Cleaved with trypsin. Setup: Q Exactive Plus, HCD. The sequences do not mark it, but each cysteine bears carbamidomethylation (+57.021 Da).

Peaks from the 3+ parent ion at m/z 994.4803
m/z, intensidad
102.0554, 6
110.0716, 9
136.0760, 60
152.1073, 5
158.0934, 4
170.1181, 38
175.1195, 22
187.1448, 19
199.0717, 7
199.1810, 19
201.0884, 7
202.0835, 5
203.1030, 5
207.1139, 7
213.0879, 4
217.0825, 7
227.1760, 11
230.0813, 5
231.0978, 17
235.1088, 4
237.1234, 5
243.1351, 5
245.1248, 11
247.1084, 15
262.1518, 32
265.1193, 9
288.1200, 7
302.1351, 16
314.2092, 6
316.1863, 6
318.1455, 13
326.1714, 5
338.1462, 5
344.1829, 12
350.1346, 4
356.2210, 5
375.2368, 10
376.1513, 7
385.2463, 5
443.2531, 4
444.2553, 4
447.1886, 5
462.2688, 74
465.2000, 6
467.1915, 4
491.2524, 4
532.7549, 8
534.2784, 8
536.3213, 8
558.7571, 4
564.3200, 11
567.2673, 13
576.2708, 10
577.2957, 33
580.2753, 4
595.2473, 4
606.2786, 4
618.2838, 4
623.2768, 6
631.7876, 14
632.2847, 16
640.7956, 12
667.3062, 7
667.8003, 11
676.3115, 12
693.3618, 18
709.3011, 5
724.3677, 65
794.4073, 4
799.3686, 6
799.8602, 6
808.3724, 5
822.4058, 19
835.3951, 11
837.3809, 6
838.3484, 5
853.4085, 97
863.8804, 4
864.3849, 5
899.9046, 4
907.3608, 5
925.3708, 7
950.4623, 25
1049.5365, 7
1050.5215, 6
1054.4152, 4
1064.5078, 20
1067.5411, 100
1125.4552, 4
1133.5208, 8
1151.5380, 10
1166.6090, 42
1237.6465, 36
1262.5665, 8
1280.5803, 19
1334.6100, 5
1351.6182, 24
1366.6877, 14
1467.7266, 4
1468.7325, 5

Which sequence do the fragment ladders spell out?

The 3+ precursor at m/z 994.4803 corresponds to a neutral mass of 2980.419 Da.

y ladder (C-terminus first), start = water + proton (19.018):
y1 175.1195: +156.1017 = R
y2 262.1518: +87.0323 = S
y3 375.2368: +113.0850 = L/I
y4 462.2688: +87.0320 = S
y5 577.2957: +115.0269 = D
y6 724.3677: +147.0720 = F
y7 853.4085: +129.0408 = E
y? 1067.5411: +214.1326 = perhaps L/I + T (order unknown)
y? 1166.6090: +99.0679 = V
y? 1237.6465: +71.0375 = A
y? 1366.6877: +129.0412 = E
y? 1467.7266: +101.0389 = T
From the last y ion to the whole peptide (MH+): 1513.70 = an unread stretch

The b-ion series, read from the N-terminus, with a start of 1.007 (one proton):
b2 227.1760: +226.1687 = maybe L/I + L/I
b3 356.2210: +129.0450 = E
b5 564.3200: +208.0990 = perhaps A + H (order unknown)
b6 693.3618: +129.0418 = E
b7 822.4058: +129.0440 = E
b8 950.4623: +128.0565 = Q
b9 1064.5078: +114.0455 = N
b10 1151.5380: +87.0302 = S
b11 1280.5803: +129.0423 = E
b12 1351.6182: +71.0379 = A

Between the cleavages of b 1351.6182 and y 1467.7266, by the precursor mass: 163.09 = Y

The steps fix [gap 226.1687]E[gap 208.0990]EEQNSEAYTEAV[gap 214.1326]EFDSLSR, where a mass stands for residues that they leave open. Leu and Ile weigh the same, so both are written L.

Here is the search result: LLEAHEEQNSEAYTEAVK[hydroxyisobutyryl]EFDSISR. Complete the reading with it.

LL weighs 226.168, for the gap of 226.1687.
AH weighs 208.096, for the gap of 208.0990.
K[hydroxyisobutyryl] weighs 214.132, for the gap of 214.1326.
The whole peptide comes to 2980.394 Da, against 2980.419 measured.

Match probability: 0.90
Fragment annotation: 1067.5411 is y8 | 853.4085 is y7 | 462.2688 is y4 | 724.3677 is y6 | 136.0760 is immonium Y | 1166.6090 is y9 | 1237.6465 is y10 | 577.2957 is y5 | 262.1518 is y2 | 950.4623 is b8 | 1351.6182 is b12 | 175.1195 is y1 | 1064.5078 is b9 | 199.1810 is a2 | 822.4058 is b7 | 1280.5803 is b11 | 693.3618 is b6 | 231.0978 is internal TE | 302.1351 is internal TEA | 632.2847 is b11-NH3^2 | 247.1084 is internal YT-H2O | 631.7876 is b11-H2O^2 | 1366.6877 is y11 | 567.2673 is b10-H2O^2 | 640.7956 is b11^2 | 344.1829 is internal K[hydroxyisobutyryl]E | 676.3115 is b12^2 | 227.1760 is b2 | 564.3200 is b5 | 835.3951 is y7-H2O | 667.8003 is b12-NH3^2 | 245.1248 is y2-NH3 | 576.2708 is b10^2 | 375.2368 is y3 | 1151.5380 is b10 | 265.1193 is internal YT | 110.0716 is immonium H | 536.3213 is a5 | 532.7549 is b9^2 | 1262.5665 is b11-H2O | 534.2784 is y8^2 | 1133.5208 is b10-H2O | 199.0717 is internal SE-H2O | 207.1139 is internal AY-CO | 201.0884 is internal EA | 288.1200 is internal SEA | 1049.5365 is y8-H2O | 217.0825 is internal SE | 667.3062 is b12-H2O^2 | 316.1863 is internal K[hydroxyisobutyryl]E-CO | 102.0554 is immonium E | 799.8602 is b14-NH3^2 | 1050.5215 is y8-NH3 | 799.3686 is b14-H2O^2 | 465.2000 is internal EAYT | 314.2092 is internal VK[hydroxyisobutyryl] | 338.1462 is internal EAH | 326.1714 is internal K[hydroxyisobutyryl]E-H2O | 864.3849 is b15-NH3^2 | 1468.7325 is y12 isotope | 203.1030 is internal TE-CO | 808.3724 is b14^2 | 243.1351 is internal LE | 356.2210 is b3 | 237.1234 is internal YT-CO | 385.2463 is internal AVK[hydroxyisobutyryl] | 202.0835 is internal NS | 235.1088 is internal AY | 444.2553 is y4-H2O | 606.2786 is internal K[hydroxyisobutyryl]EFD | 491.2524 is internal K[hydroxyisobutyryl]EF | 213.0879 is internal TE-H2O | 899.9046 is b16-NH3^2 | 467.1915 is internal EAHE | 443.2531 is internal VK[hydroxyisobutyryl]E | 1467.7266 is y12 | 350.1346 is internal FDS | 794.4073 is a7 | 863.8804 is b15-H2O^2 | 158.0934 is y1-NH3